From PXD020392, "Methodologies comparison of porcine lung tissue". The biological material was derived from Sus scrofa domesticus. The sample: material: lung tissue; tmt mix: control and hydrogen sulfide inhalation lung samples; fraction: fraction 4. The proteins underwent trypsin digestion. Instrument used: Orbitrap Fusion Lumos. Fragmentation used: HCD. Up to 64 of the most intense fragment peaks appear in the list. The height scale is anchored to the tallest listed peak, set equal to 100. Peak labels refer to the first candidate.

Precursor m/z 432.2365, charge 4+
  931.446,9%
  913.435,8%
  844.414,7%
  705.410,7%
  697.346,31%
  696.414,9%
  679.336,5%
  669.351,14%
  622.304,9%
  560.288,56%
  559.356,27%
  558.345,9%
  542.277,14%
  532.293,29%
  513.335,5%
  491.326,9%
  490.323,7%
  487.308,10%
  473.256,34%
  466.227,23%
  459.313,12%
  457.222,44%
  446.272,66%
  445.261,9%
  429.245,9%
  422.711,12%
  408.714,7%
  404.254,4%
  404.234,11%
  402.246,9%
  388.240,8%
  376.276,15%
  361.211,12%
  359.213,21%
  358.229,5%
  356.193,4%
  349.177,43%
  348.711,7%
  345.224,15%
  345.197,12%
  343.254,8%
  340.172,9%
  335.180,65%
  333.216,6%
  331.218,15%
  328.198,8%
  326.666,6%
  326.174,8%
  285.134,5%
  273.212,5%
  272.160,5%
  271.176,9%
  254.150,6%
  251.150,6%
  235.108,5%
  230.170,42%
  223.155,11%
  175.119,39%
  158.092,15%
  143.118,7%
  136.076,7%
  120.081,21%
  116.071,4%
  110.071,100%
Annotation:
175.119,y(1)
345.224,y(3)
446.272,y(4)
559.356,y(5)
696.414,y(6)
348.711,y(6)^2+
359.213,b(1)
473.256,b(2)
560.288,b(3)
697.346,b(4)
349.177,b(4)^2+
844.414,b(5)
422.711,b(5)^2+
931.446,b(6)
466.227,b(6)^2+
158.092,y(1)-NH3
271.176,y(2)-NH3
328.198,y(3)-NH3
429.245,y(4)-NH3
542.277,b(3)-H2O
679.336,b(4)-H2O
340.172,b(4)-H2O^2+
913.435,b(6)-H2O
457.222,b(6)-H2O^2+
331.218,a(1)
445.261,a(2)
532.293,a(3)
669.351,a(4)
223.155,int HI-CO
235.108,int FS
251.150,int HI
254.150,int ITG-H2O
272.160,int ITG
285.134,int HF
110.071,Imm-H
120.081,Imm-F
230.170,cleaved tag
Call: [TMT6plex]-ENSHFSVHITGLR (very strong, 99%)
Molecular formula: C73[13C]4H121N22[15N]O22
Calculated mass: 1724.9161 Da
Matched intensity: 74%
Backbone bonds with an ion: 11 of 12
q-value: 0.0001
Neutral mass: 1724.917 Da
Order not shown by the fragments: G11-L12